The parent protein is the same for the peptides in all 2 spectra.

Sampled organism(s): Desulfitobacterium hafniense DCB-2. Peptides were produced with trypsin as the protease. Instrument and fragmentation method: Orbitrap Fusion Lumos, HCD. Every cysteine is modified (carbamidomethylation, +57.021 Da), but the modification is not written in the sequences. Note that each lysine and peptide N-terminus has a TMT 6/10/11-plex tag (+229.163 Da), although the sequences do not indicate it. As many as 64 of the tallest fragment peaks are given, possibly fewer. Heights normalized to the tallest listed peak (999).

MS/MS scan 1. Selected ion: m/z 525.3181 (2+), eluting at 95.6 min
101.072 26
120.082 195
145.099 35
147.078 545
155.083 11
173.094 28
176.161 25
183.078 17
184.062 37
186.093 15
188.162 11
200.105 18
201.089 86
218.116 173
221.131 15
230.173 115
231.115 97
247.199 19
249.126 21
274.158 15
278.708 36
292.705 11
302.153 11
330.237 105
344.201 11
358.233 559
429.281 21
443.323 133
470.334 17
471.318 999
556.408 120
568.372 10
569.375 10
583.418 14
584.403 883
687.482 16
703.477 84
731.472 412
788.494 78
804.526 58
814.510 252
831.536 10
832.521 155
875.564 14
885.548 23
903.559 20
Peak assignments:
147.078: y1
218.116: y2
358.233: b1
471.318: b2
584.403: b3
731.472: b4
832.521: b5
903.559: b6
200.105: y2-H2O
201.089: y2-NH3
814.510: b5-H2O
885.548: b6-H2O
330.237: a1
443.323: a2
556.408: a3
703.477: a4
804.526: a5
875.564: a6
145.099: int TA-CO
155.083: int TA-H2O
173.094: int TA
221.131: int FT-CO
231.115: int FT-H2O
249.126: int FT
101.072: imm Q
120.082: imm F
230.173: whole tag
Peptide: QLIFTAQ, 99%

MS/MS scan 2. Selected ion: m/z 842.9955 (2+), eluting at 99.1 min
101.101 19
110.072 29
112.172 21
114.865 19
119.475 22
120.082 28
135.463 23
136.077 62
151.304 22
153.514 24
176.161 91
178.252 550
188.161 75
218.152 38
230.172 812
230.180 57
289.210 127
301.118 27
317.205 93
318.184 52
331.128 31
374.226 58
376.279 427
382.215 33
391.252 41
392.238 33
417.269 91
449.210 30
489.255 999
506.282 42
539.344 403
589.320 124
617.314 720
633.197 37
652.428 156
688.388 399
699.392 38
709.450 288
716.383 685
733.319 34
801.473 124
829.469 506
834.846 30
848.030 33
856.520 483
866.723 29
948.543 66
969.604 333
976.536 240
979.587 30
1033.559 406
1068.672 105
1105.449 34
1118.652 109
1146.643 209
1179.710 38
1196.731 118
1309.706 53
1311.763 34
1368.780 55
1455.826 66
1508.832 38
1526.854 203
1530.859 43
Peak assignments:
376.279: y1
539.344: y2
652.428: y3
709.450: y4
856.520: y5
969.604: y6
1068.672: y7
1196.731: y8
1311.763: y9
1368.780: y10
317.205: b1
374.226: b2
489.255: b3
617.314: b4
716.383: b5
829.469: b6
976.536: b7
1033.559: b8
1146.643: b9
1309.706: b10
1179.710: y8-NH3
289.210: a1
589.320: a4
688.388: a5
801.473: a6
948.543: a7
1118.652: a9
301.118: int GDQ
318.184: int IFG
120.082: imm F
136.077: imm Y
230.172: whole tag
Peptide: SGDQVIFGIYK, 99%

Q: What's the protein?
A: Pyridoxamine 5'-phosphate oxidase-related FMN-binding (Dhaf_0013, B8FXX7).

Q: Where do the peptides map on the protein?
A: SGDQVIFGIYK (39-49), QLIFTAQ (89-95).

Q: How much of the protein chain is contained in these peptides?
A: 18 of 101 residues, which is 18%.